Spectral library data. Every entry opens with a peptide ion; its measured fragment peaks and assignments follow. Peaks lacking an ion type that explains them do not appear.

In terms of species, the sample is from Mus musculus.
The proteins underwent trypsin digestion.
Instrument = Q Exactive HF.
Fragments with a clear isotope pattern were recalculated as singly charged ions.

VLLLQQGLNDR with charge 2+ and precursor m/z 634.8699
158.093 [2] y(1)-17
175.119 [28] y(1)
185.165 [74] a(2)
186.087 [4] internal QG
199.180 [19] internal LL-28
213.160 [92] b(2)
227.176 [14] internal LL
228.134 [3] internal LN
242.150 [12] internal LQ
290.146 [5] y(2)
299.171 [4] internal QGL
326.244 [66] b(3)
340.259 [3] internal LLL
355.233 [4] internal LLQ
404.189 [9] y(3)
406.702 [5] y(7)-18^2
407.196 [5] y(7)-17^2
463.738 [3] y(8)-17^2
574.295 [47] y(5)
702.355 [75] y(6)
812.400 [6] y(7)-18
813.387 [25] y(7)-17
830.412 [93] y(7)
926.472 [3] y(8)-17
943.495 [100] y(8)
1056.581 [71] y(9)
Conf.: high, 99%

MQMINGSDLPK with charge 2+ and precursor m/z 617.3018
147.113 [18] y(1)
217.137 [8] internal MI-28
226.155 [7] y(2)-18
228.134 [3] internal IN
243.080 [28] b(2)-17
244.166 [49] y(2)
245.132 [3] internal MI
260.106 [100] b(2)
357.250 [12] y(3)
374.130 [11] internal NGSD
391.147 [26] b(3)
559.306 [3] y(5)
730.374 [49] y(7)
843.458 [42] y(8)
974.498 [92] y(9)
1084.546 [15] y(10)-18
1085.529 [6] y(10)-17
1102.558 [4] y(10)
Conf.: high, 99%

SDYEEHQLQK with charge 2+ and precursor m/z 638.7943
147.113 [21] y(1)
175.072 [8] a(2)
203.067 [7] b(2)
257.161 [6] y(2)-18
258.145 [5] y(2)-17
265.121 [7] internal YE-28
275.171 [2] y(2)
293.113 [4] internal YE
366.129 [7] b(3)
388.255 [7] y(3)
456.231 [3] y(7)^2
630.286 [13] parent-17^2
653.372 [27] y(5)
782.414 [7] y(6)
889.335 [13] b(7)
911.460 [16] y(7)
1002.421 [10] b(8)
1074.522 [48] y(8)
1276.573 [100] parent
Conf.: high, 99%